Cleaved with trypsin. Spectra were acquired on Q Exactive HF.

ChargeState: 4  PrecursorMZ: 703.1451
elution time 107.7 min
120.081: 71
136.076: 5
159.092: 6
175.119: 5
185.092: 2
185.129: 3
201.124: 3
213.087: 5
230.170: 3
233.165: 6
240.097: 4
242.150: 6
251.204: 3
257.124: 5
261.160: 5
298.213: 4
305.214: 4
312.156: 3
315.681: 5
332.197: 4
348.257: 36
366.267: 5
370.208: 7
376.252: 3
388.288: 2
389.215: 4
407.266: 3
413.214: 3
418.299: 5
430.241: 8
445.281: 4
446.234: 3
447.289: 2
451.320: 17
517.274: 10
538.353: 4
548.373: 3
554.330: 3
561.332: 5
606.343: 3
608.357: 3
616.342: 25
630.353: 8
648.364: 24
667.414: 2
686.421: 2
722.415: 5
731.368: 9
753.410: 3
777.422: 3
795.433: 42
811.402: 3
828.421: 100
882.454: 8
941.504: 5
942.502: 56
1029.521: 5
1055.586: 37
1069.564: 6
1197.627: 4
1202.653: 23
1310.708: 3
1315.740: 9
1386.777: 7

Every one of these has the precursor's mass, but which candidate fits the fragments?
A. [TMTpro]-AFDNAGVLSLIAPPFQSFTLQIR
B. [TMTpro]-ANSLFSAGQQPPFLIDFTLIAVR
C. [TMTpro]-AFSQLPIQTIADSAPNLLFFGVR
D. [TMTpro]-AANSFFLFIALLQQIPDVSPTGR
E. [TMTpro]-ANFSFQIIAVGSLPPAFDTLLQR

(D)

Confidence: almost certain, 99%
Peak annotations:
* 120.081 = immonium F
* 175.119 = y1
* 185.092 = internal-SP
* 185.129 = internal-IA
* 213.087 = internal-PD
* 233.165 = internal-FL-CO
* 242.150 = internal-LQ
* 257.124 = internal-QQ
* 261.160 = internal-FL
* 298.213 = internal-IAL
* 305.214 = cleaved tag
* 312.156 = internal-PDV
* 332.197 = internal-FIA
* 348.257 = a1
* 370.208 = internal-LQQ
* 376.252 = b1
* 413.214 = y4-NH3
* 430.241 = y4
* 445.281 = internal-LFIA
* 447.289 = b2
* 517.274 = y5
* 561.332 = b3
* 616.342 = y6
* 630.353 = b4-H2O
* 648.364 = b4
* 731.368 = y7
* 777.422 = b5-H2O
* 795.433 = b5
* 811.402 = y8-NH3
* 828.421 = y8
* 941.504 = y9
* 942.502 = b6
* 1055.586 = b7
* 1069.564 = y10
* 1197.627 = y11
* 1202.653 = b8
* 1310.708 = y12
* 1315.740 = b9
* 1386.777 = b10